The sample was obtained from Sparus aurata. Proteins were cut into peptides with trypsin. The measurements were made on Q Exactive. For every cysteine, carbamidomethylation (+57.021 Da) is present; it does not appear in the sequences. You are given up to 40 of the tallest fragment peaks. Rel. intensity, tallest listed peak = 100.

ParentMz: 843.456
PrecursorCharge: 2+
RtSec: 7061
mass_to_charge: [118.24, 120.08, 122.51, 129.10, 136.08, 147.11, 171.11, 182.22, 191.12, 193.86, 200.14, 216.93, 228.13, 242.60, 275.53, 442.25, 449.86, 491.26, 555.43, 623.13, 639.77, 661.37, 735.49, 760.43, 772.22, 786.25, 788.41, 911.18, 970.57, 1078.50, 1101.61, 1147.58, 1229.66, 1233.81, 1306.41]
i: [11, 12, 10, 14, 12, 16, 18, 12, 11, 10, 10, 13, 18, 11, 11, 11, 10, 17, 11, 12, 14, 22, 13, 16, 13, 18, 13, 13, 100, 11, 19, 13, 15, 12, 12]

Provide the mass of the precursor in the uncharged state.
1684.897 Da [(m/z − 1.00728) × 2].

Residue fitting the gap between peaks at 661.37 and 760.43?
A residue mass of 99.07, that of valine (V), matches the observed gap of 99.06.

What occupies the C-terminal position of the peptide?
Residue: lysine (K).

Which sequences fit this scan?
LNTGAQMPIVGLGTWK, 0.99

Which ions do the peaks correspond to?
y1-H2O (129.10), y1 (147.11), internal GL (171.11), a2 (200.14), b2 (228.13), y4 (491.26), y6 (661.37), y7 (760.43), y9 (970.57), y10 (1101.61), y11 (1229.66)